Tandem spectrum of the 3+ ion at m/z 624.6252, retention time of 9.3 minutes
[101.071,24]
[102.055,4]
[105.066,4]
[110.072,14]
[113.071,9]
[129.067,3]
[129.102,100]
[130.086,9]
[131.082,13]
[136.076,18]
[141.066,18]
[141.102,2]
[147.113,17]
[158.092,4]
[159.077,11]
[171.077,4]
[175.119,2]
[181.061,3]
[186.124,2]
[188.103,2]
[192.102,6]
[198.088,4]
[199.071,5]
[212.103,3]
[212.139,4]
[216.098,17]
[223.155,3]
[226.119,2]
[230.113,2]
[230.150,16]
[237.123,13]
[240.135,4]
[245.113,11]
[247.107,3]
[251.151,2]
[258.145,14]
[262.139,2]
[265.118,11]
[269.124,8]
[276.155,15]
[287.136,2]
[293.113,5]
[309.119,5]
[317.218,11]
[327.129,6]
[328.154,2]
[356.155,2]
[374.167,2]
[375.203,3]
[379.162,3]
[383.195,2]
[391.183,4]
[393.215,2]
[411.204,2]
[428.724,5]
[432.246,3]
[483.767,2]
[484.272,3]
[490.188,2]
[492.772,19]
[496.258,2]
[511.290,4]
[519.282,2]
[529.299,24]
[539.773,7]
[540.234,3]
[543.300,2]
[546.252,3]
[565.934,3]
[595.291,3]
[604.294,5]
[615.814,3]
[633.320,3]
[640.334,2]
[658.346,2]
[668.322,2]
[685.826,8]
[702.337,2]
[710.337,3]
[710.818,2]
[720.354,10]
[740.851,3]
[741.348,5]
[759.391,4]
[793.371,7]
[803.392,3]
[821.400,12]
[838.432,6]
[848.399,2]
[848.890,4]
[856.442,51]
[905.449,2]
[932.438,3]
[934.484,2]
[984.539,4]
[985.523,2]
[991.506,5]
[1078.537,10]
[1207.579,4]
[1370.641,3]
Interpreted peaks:
imm. Q 101.071
imm. E 102.055
y1-H2O 129.102
y1-NH3 130.086
a2 131.082
imm. Y 136.076
b2-H2O 141.066
y1 147.113
b2 159.077
y2-H2O 258.145
b3-H2O 269.124
y2 276.155
b3 287.136
b4-H2O 356.155
b4 374.167
internal SQY 379.162
y3 391.183
y7++ 411.204
y9++ 496.258
y4 519.282
y10++ 539.773
y11-H2O++ 595.291
y11++ 604.294
y5 633.320
y12++ 685.826
y6-H2O 702.337
y6 720.354
y13-H2O++ 740.851
b14++ 741.348
y14++ 793.371
y7-H2O 803.392
y7 821.400
y15-H2O++ 848.399
y15-NH3++ 848.890
y8 934.484
y9 991.506
y10 1078.537
y11 1207.579
y12 1370.641
Candidates, best first:
1. GTQSQYESGLTSNKDEK: 99%
Share of listed intensity explained: 51%
Bond coverage: 15 of 16
Protein match: Centromere-binding protein 1 (CBF1, P17106)
Species: Saccharomyces cerevisiae
Precursor neutral mass: 1870.854 Da
Order not shown by the fragments: G1-T2

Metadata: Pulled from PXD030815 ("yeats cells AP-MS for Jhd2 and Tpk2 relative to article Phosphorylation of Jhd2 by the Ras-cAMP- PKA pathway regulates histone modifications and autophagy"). The sample is from Saccharomyces cerevisiae. Sample conditions: material: affinity-purified protein complexes from cell lysate; medium: YPD rich medium; time: grown to OD600 1.0; extract: anti-FLAG or IgG bead affinity purification, on-bead trypsin digest. Peptides were produced with trypsin as the protease. The instrument in this experiment was Q Exactive HF; ions were fragmented by HCD.